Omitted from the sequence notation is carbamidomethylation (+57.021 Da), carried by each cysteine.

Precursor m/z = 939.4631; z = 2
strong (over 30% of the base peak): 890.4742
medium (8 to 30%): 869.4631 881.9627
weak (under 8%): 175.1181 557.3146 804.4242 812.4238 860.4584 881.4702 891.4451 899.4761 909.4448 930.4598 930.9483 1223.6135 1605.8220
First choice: no confident match
Observed mass: 1876.912 Da

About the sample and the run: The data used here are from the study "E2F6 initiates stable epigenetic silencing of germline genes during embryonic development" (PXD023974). Organism: Mus musculus. The sample: strain: E14TG2a embryonic stem cells; material: nuclear extract; genotype: 3xHA-E2F6 expressing; treatment: anti-HA immunoprecipitation. Measurements were performed with Q Exactive Plus as the instrument.